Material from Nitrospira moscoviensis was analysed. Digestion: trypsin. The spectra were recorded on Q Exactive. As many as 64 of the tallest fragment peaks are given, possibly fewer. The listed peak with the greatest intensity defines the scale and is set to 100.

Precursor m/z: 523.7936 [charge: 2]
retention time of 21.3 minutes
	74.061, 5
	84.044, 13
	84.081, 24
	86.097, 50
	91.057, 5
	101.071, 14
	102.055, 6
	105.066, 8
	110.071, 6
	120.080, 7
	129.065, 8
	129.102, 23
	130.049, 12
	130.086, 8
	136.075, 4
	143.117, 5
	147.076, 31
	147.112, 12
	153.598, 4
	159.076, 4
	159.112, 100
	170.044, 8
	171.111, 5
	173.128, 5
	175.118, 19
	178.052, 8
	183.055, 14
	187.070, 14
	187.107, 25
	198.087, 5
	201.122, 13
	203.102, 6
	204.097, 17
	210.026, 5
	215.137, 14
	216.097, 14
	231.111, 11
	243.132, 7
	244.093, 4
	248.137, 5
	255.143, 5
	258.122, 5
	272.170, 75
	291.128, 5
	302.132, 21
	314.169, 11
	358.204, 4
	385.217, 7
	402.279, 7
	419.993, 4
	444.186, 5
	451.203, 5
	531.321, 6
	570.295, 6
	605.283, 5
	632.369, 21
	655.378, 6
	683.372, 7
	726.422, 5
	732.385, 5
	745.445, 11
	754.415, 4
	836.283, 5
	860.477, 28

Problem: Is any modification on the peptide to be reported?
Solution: No, none.

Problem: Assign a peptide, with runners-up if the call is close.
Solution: SVDLTEVRK (0.99)

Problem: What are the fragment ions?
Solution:
a2	159.112
L/I immonium	86.097
y7	860.477
b2	187.107
K-17 immonium	84.081
y1-18	129.102
b3	302.132
y5	632.369
E-18 immonium	84.044
y1	147.112
y6	745.445
y1-17	130.086
y3	402.279
internal EVR	385.217
y4	531.321
E immonium	102.055
T immonium	74.061